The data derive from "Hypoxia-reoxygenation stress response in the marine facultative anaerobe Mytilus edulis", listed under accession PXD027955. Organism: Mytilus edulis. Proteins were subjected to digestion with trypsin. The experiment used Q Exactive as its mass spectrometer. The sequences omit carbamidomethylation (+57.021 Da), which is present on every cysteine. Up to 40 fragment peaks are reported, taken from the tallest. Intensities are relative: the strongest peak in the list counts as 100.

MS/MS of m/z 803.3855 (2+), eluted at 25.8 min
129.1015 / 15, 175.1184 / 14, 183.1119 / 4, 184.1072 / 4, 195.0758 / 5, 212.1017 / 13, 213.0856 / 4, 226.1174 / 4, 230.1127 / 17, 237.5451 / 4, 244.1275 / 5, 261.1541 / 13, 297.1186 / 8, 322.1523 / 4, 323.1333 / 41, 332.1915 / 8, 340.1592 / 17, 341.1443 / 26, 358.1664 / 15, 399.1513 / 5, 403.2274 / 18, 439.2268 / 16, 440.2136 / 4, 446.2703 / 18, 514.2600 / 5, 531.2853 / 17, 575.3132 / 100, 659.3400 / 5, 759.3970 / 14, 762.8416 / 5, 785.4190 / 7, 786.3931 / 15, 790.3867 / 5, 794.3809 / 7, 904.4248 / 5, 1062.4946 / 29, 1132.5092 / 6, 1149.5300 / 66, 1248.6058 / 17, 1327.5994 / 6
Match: QTQVSGTNMQQAANK
Certainty: 99%
Molecular formula: C63H108N22O25S; Monoisotopic mass: 1604.7577 Da; Precursor mass error: -0.8 ppm
Peak annotations:
y(2)	261.15
y(3)	332.19
y(4)	403.23
y(5)	531.29
y(6)	659.34
y(7)	790.39
y(8)	904.42
y(10)	1062.49
y(11)	1149.53
y(12)	1248.61
b(2)	230.11
b(3)	358.17
y(1)-H2O	129.10
y(2)-NH3	244.13
y(5)-NH3	514.26
y(11)-NH3	1132.51
b(2)-H2O	212.10
b(2)-NH3	213.09
b(3)-H2O	340.16
b(3)-NH3	341.14
b(4)-H2O	439.23
b(4)-NH3	440.21
b(13)-H2O	1327.60
precursor-H2O^2+	794.38